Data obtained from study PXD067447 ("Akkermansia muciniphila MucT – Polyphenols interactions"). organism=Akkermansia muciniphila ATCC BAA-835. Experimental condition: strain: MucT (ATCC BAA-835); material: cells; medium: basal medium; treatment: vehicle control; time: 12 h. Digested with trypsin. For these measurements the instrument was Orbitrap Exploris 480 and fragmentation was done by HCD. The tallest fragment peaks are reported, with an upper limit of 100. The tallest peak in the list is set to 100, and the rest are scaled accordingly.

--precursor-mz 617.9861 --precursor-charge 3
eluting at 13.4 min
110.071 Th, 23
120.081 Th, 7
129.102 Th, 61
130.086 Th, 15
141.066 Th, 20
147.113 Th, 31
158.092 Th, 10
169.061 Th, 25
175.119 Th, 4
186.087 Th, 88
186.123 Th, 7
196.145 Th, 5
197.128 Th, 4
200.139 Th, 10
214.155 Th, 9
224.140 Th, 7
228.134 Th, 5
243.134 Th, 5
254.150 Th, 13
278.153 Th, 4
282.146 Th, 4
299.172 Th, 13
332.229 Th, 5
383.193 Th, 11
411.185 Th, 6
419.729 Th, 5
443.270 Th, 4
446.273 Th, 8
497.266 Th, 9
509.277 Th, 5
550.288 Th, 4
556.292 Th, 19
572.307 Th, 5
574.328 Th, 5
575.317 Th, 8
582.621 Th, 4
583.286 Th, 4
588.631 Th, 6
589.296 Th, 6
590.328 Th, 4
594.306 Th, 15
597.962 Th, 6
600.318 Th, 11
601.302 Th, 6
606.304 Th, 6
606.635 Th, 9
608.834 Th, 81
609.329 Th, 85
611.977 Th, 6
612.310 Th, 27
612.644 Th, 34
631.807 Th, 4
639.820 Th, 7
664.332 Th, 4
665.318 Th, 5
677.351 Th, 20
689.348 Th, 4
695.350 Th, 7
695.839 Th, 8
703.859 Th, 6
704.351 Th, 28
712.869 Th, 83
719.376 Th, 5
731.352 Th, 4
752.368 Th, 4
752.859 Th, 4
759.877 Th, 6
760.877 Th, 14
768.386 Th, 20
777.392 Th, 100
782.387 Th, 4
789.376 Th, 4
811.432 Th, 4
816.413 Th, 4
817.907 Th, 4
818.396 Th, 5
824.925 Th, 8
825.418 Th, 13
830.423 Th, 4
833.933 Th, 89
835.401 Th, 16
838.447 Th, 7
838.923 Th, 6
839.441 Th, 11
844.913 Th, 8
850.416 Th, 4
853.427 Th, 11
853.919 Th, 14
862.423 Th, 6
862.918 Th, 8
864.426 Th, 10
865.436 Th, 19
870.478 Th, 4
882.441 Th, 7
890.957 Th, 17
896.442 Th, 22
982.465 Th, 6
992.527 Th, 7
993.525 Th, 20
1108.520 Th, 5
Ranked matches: {"ANLEASRKFMEENGKK": "99%"}
Modified residues: none | Calculated monoisotopic mass: 1850.9309 Da | Precursor mass error: +3.0 ppm | Explained intensity: 59% | Bond coverage: 13 of 15 | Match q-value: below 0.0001 | Observed mass: 1850.936 Da
What each peak is: F immonium at 120.081, y1-H2O at 129.102, y1-NH3 at 130.086, y1 at 147.113, a2 at 158.092, b2-NH3 at 169.061, b2 at 186.087, internal-GK at 186.123, internal-NL-CO at 200.139, internal-NL at 228.134, internal-LE at 243.134, b3-NH3 at 282.146, b3 at 299.172, y3 at 332.229, b4-NH3 at 411.185, internal-ASRK at 443.270, y4 at 446.273, b9++ at 509.277, y14+++ at 556.292, y5 at 575.317, y15+++ at 594.306, precursor-H2O+++ at 611.977, precursor-NH3+++ at 612.310, precursor-NH3+++ isotope at 612.644, y11++ at 677.351, y12-H2O++ at 703.859, y6 at 704.351, y12++ at 712.869, y13-H2O++ at 768.386, y13++ at 777.392, b14++ at 789.376, y14-H2O++ at 824.925, y14-NH3++ at 825.418, y14++ at 833.933, y7 at 835.401, b15-NH3++ at 844.913, b15++ at 853.427, b8 at 870.478, y15-NH3++ at 882.441, y15++ at 890.957, y8 at 982.465